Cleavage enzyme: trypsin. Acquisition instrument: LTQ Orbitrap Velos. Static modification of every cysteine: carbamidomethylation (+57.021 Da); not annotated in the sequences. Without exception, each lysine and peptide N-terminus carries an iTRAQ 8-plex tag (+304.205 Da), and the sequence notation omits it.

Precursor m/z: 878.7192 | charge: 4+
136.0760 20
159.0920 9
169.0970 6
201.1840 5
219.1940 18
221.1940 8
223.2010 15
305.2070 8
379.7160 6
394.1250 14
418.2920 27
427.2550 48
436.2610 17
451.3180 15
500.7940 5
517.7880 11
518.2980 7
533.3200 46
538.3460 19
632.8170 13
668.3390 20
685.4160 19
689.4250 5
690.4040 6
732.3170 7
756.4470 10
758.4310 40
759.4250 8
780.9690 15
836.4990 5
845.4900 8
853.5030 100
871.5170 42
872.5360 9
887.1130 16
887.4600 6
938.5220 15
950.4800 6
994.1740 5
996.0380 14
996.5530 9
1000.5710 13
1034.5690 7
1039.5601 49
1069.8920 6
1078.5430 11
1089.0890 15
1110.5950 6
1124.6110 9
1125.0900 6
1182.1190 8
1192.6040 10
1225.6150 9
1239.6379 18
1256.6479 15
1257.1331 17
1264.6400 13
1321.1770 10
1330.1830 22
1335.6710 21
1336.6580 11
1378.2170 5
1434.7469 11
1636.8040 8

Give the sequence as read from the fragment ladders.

The 4+ precursor ion, m/z 878.7192, has neutral mass 3510.848 Da.

y series, C-terminal end first, starting from the mass of water plus a proton (19.018):
y1 451.3180: +432.3002 = K(+304.21)
y2 538.3460: +87.0280 = S
y3 685.4160: +147.0700 = F
y4 756.4470: +71.0310 = A
y5 853.5030: +97.0560 = P
y6 1000.5710: +147.0680 = F
MH+ exceeds the last y ion by 2511.28, corresponding to a gap, left open

b series, reading in from the N-terminus, initial value a proton (1.007):
b1 418.2920: +417.2847 = L/I with the terminal +304.21
b2 533.3200: +115.0280 = D
b4 758.4310: +225.1110 = maybe P + Q; order not shown
b5 871.5170: +113.0860 = L/I
b6 1034.5690: +163.0520 = Y
b8 1264.6400: +230.0710 = maybe D + D, or E + T; order not shown
b9 1335.6710: +71.0310 = A
b10 1434.7469: +99.0759 = V
b12 1636.8040: +202.0571 = maybe D + S; order not shown

Between the cleavages of b 1636.8040 and y 1000.5710, by the precursor mass: 875.49 = a gap, left open

These steps get as far as LD<gap 225.1110>LY<gap 230.0710>AV<gap 202.0571><gap 875.49>FPAFSK, leaving the gaps open. Any L could be I.

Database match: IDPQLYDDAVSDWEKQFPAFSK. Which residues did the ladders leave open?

PQ weighs 225.111, for the gap of 225.1110.
DD weighs 230.054, for the gap of 230.0710.
SD weighs 202.059, for the gap of 202.0571.
WEK[+304.2054]Q weighs 875.481, for the gap of 875.49.
Its calculated mass is 3510.844 Da, and the precursor gives 3510.848.

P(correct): 99%
Fragment annotation:
  451.32 y1
  538.35 y2
  685.42 y3
  756.45 y4
  853.50 y5
  427.26 y5(2+)
  1000.57 y6
  500.79 y6(2+)
  780.97 y8(2+)
  845.49 y9(2+)
  938.52 y10(2+)
  996.04 y11(2+)
  1039.56 y12(2+)
  1089.09 y13(2+)
  1124.61 y14(2+)
  1182.12 y15(2+)
  1239.64 y16(2+)
  1321.18 y17(2+)
  418.29 b1
  533.32 b2
  758.43 b4
  871.52 b5
  1034.57 b6
  1264.64 b8
  1335.67 b9
  1434.75 b10
  1636.80 b12
  1192.60 b15(2+)
  1256.65 b16(2+)
  1330.18 b17(2+)
  836.50 y9-18(2+)
  169.10 int. PA
  394.13 int. YDD
  690.40 int. EKQ
  732.32 int. PQLYDD
  136.08 Imm-Y
  159.09 Imm-W